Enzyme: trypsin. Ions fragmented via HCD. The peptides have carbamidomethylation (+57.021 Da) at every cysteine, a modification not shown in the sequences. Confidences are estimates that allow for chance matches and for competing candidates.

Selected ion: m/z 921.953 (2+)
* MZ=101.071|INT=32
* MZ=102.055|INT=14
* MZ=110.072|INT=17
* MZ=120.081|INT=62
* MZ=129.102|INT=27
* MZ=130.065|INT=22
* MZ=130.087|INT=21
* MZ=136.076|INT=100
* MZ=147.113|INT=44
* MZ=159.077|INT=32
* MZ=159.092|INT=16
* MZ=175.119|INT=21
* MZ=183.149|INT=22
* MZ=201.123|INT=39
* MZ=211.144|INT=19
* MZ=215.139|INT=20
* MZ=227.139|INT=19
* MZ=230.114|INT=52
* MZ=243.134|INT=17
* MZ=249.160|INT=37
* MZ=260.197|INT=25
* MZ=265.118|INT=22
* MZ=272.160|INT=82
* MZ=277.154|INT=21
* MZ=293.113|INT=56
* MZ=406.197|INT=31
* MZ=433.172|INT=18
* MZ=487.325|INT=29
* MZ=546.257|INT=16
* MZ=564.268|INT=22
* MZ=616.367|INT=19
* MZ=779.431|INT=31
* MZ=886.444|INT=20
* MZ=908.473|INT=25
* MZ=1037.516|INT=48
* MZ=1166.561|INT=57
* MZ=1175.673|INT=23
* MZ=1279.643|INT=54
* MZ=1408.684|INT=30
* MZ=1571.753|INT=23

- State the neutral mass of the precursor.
  1841.891 Da [(m/z − 1.00728) × 2].

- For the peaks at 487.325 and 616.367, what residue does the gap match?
  A residue mass of 129.043, that of glutamate (E), matches the observed gap of 129.042.

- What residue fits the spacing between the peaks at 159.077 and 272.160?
  Taking the difference yields 113.083, in agreement with leucine or isoleucine (L/I), residue mass 113.084.

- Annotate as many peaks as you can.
  imm Y at 136.08 | b3 at 272.16 | y9 at 1166.56 | int(YQ[Deamidated]) at 293.11 | y10 at 1279.64 | y8 at 1037.52 | y1 at 147.11 | int(IY-CO) at 249.16 | b2 at 159.08 | y6 at 779.43 | int(IYQ[Deamidated]) at 406.20 | y11 at 1408.68 | y4 at 487.33 | y1-H2O at 129.10 | y7 at 908.47 | y2 at 260.20 | y12 at 1571.75 | b5 at 564.27 | int(YQ[Deamidated]-CO) at 265.12 | int(IY) at 277.15 | y1-NH3 at 130.09 | int(Q[Deamidated]L-CO) at 215.14 | y5 at 616.37 | int(Q[Deamidated]L) at 243.13 | b5-H2O at 546.26 | imm E at 102.06

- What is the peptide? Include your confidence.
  {"SAIYQ[Deamidated]LEEEYENLLK": "very high, 99%"}

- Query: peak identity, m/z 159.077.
  The annotation at m/z 159.077 is b2, which stands for the first 2 residues (SA), charge 1+.

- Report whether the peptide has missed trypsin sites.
  Missed cleavages: none.

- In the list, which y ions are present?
  y1, y2, y4, y5, y6, y7, y8, y9, y10, y11 and y12.

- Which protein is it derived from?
  Desmoplakin (DSP, P15924), residues 246 to 260.